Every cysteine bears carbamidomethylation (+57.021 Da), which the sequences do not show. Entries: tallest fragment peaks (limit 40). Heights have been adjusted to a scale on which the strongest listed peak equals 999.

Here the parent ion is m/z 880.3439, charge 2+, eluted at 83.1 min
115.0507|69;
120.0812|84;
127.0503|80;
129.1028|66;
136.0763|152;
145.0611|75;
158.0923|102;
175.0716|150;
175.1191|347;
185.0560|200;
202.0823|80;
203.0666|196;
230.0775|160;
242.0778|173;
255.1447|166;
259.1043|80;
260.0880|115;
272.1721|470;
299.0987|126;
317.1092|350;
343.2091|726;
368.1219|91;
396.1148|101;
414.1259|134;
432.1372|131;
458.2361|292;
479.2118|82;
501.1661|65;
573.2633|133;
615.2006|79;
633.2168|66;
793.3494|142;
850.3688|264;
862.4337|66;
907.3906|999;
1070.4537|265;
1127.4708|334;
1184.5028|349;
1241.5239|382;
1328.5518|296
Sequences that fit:
#1 DSGGDSGGGYGGGYDDAPR, very strong
Modified residues: none
Chemical formula: C70H98N22O32
Calculated mass: 1758.6717 Da
Bonds covered: 16 of 18
Protein: Single-stranded DNA-binding protein (ssb, P66847)
Protein positions: 113-131
Neutral mass: 1758.673 Da
Order not shown by the fragments: D1-S2, G13-Y14
Peak labels:
ion	m/z
int(GG)	115.05
int(SG-H2O)	127.05
immonium Y	136.08
int(SG)	145.06
y(1)-NH3	158.09
a(2)	175.07
y(1)	175.12
b(2)-H2O	185.06
int(SGG)	202.08
b(2)	203.07
int(GGD)	230.08
b(3)-H2O	242.08
y(2)-NH3	255.14
int(SGGG)	259.10
b(3)	260.09
y(2)	272.17
b(4)-H2O	299.10
b(4)	317.11
y(3)	343.21
b(5)-H2O	414.13
b(5)	432.14
y(4)	458.24
y(5)	573.26
b(8)-H2O	615.20
b(8)	633.22
y(7)	793.35
y(8)	850.37
y(9)	907.39
y(10)	1070.45
y(11)	1127.47
y(12)	1184.50
y(13)	1241.52
y(14)	1328.55

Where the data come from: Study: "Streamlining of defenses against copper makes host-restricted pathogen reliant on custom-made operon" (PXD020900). In terms of species, the sample is from Bordetella bronchiseptica. The sample: material: cells; medium: Stainer-Scholte medium. The peptides result from digestion with trypsin. Run on Q Exactive.